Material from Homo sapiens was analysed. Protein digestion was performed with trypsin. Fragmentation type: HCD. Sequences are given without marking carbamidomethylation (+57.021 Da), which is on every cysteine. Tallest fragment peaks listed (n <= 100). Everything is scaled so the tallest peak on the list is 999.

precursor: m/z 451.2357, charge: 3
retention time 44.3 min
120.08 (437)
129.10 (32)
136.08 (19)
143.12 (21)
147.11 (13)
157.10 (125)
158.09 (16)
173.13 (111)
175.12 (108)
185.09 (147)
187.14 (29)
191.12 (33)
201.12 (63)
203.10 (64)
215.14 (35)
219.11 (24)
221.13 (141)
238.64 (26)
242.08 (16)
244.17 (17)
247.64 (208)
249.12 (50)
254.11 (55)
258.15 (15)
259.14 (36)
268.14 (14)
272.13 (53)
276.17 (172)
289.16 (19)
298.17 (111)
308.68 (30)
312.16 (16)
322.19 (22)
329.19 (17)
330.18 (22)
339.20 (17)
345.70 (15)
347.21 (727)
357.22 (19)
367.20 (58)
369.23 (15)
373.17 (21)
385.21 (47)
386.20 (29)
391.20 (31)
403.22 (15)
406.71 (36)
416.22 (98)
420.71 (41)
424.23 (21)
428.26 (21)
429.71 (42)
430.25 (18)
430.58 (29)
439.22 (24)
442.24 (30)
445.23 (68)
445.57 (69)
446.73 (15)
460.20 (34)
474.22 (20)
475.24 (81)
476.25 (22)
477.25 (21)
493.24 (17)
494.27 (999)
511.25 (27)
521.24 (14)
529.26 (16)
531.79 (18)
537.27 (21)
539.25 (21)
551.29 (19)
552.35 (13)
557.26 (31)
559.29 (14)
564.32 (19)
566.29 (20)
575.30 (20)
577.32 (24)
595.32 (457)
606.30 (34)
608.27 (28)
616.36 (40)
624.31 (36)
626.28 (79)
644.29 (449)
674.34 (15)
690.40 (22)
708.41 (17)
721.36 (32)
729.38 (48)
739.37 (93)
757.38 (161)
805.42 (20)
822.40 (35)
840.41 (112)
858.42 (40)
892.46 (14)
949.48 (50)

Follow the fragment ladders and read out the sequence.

Since the precursor at m/z 451.2357 has charge 3+, its neutral mass is 1350.685 Da.

y ladder, starting at 19.018 for water plus a proton, read from the C-terminus:
y1 175.12: +156.10 = R
y2 276.17: +101.05 = T
y3 347.21: +71.04 = A
y4 494.27: +147.06 = F
y5 595.32: +101.05 = T
y6 708.41: +113.09 = L/I
MH+ minus the last y ion: 643.28 = a stretch that the mass alone does not identify

We read the b series from the N-terminus, starting from a proton (1.007):
b2 185.09: +184.08 = perhaps P + S (order unknown)
b3 272.13: +87.04 = S
b4 385.21: +113.08 = L/I
b6 529.26: +144.05 = perhaps G + S (order unknown)
b7 644.29: +115.03 = D
b8 757.38: +113.09 = L/I
b9 858.42: +101.04 = T

Result: [gap 184.08]SL[gap 144.05]DLTFATR, incomplete where a mass is shown. Mass does not tell L from I, so L stands for either.

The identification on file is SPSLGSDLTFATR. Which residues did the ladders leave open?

184.08 = SP (calculated 184.085)
144.05 = GS (calculated 144.053)
Total: 1350.678 Da calculated, 1350.685 Da from the precursor.

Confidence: 0.99
Annotation: 175.12 = y1+, 276.17 = y2+, 347.21 = y3+, 494.27 = y4+, 247.64 = y4++, 595.32 = y5+, 298.17 = y5++, 708.41 = y6+, 185.09 = b2+, 272.13 = b3+, 385.21 = b4+, 529.26 = b6+, 644.29 = b7+, 757.38 = b8+, 858.42 = b9+, 158.09 = y1-NH3+, 259.14 = y2-NH3+, 329.19 = y3-H2O+, 330.18 = y3-NH3+, 477.25 = y4-NH3+, 238.64 = y4-H2O++, 577.32 = y5-H2O+, 289.16 = y5-H2O++, 690.40 = y6-H2O+, 345.70 = y6-H2O++, 805.42 = y7-H2O+, 403.22 = y7-H2O++, 892.46 = y8-H2O+, 446.73 = y8-H2O++, 949.48 = y9-H2O+, 475.24 = y9-H2O++, 531.79 = y10-H2O++, 575.30 = y11-H2O++, 254.11 = b3-H2O+, 367.20 = b4-H2O+, 511.25 = b6-H2O+, 626.28 = b7-H2O+, 739.37 = b8-H2O+, 840.41 = b9-H2O+, 157.10 = a2+, 357.22 = a4+, 729.38 = a8+, 445.23 = prec-H2O+++, 173.13 = internal SL-CO, 187.14 = internal LT-CO, 191.12 = internal FA-CO, 201.12 = internal SL, 215.14 = internal LT, 219.11 = internal FA, 221.13 = internal TF-CO, 249.12 = internal TF, 258.15 = internal SLG, 373.17 = internal LGSD, 557.26 = internal PSLGSD, 120.08 = F immonium, 445.57 = prec-H2O+++ iso1